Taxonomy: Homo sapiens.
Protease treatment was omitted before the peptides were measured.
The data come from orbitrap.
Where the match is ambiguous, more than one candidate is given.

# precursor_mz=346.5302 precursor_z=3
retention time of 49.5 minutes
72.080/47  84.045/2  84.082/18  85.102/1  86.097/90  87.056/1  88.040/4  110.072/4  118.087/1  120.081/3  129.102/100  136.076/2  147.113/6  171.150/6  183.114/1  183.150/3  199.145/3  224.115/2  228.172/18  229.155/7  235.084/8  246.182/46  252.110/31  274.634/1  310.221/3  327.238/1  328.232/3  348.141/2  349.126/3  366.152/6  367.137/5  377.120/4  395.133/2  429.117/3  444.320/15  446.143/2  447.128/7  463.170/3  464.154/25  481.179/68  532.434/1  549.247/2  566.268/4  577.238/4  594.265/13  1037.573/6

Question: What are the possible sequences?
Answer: NHNDLVVKV
Posterior probability: 0.99

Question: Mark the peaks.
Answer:
- immonium V, 72.080
- immonium K-NH3, 84.082
- immonium L/I, 86.097
- a1, 87.056
- immonium D, 88.040
- immonium H, 110.072
- y1, 118.087
- int(VV-CO), 171.150
- int(VV), 199.145
- a2, 224.115
- y2-H2O, 228.172
- y2-NH3, 229.155
- b2-NH3, 235.084
- y2, 246.182
- b2, 252.110
- y3-H2O, 327.238
- b3-H2O, 348.141
- b3-NH3, 349.126
- b3, 366.152
- int(HND), 367.137
- y4, 444.320
- b4-H2O, 463.170
- b4-NH3, 464.154
- b4, 481.179
- a5, 566.268
- b5-NH3, 577.238
- b5, 594.265
- prec, 1037.573

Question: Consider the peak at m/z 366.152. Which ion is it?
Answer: m/z 366.152 is identified as b3, representing the first 3 residues (NHN), charge 1+.